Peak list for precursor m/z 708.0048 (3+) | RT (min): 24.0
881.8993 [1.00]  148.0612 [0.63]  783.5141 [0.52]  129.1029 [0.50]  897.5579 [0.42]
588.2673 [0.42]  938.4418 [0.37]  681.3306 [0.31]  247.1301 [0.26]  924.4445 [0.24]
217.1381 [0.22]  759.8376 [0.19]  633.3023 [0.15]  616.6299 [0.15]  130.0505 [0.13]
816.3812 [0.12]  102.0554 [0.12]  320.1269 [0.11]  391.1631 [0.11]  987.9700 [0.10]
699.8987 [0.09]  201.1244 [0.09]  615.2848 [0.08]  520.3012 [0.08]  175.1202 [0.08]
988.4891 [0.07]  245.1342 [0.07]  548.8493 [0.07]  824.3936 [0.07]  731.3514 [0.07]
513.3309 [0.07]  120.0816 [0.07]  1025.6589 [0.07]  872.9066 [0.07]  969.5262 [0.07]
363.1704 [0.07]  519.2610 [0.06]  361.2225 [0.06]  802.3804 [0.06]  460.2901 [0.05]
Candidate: MIKFAEKEMSEHGEDIVE
Posterior probability: 0.90
Modified residues: none; Monoisotopic mass: 2120.9758 Da; Matched intensity: 44%; Cleavages seen: 7 of 17; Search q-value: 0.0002; Protein: Small, acid-soluble spore proteins, alpha/beta type (DEACI_2341, A0A8S0WP44); Taxon: Acididesulfobacillus acetoxydans; Observed mass: 2120.993 Da; Order not shown by the fragments: M1-I2, K3-F4, A5-H12, G13-E14
Peak assignments: 148.0612: y1, 247.1301: y2, 245.1342: b2, 520.3012: b4, 731.3514: b12++, 824.3936: b14++, 881.8993: b15++, 938.4418: b16++, 987.9700: b17++, 130.0505: y1-H2O, 872.9066: b15-H2O++, 217.1381: a2, 102.0554: immonium E, 120.0816: immonium F

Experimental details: Taxon: Acididesulfobacillus acetoxydans. Experimental condition: strain: DSM 29876; material: cells; medium: anoxic basal medium with glycerol and yeast extract; time: mid-exponential phase; treatment: sulfate as electron acceptor (20 mM sulfate). The protease here was trypsin. Instrument: Orbitrap Exploris 480 (fragmentation by HCD).